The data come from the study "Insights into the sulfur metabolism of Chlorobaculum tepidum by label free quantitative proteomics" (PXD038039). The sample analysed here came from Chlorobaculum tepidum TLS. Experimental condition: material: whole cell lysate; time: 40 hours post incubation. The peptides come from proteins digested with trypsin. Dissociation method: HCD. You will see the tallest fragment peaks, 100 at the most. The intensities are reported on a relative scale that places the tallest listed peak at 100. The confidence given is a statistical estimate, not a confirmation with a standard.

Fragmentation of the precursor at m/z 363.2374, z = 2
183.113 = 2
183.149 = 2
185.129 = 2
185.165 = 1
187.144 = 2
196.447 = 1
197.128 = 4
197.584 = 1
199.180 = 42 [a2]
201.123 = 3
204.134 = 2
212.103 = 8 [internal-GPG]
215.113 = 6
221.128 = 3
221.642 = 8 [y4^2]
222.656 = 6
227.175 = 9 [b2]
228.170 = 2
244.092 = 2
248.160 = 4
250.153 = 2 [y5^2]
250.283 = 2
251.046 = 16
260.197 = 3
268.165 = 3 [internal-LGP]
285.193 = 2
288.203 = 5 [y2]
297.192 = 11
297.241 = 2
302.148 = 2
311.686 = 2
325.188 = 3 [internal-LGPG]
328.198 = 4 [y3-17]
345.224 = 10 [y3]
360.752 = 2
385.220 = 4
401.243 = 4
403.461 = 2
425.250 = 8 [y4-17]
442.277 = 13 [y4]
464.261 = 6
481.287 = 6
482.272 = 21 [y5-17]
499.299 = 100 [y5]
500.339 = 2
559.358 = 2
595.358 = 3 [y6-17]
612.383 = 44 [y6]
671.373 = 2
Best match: ILGPGLR
Confidence: 99%
Calculated mass: 724.4596 Da
Precursor error: +0.9 ppm
Bond coverage: 5 of 6
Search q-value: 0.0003
Protein: Aminotransferase, class I (CT0110, Q8KG58)
Species: Chlorobaculum tepidum
Residues whose order the peaks leave open: L6-R7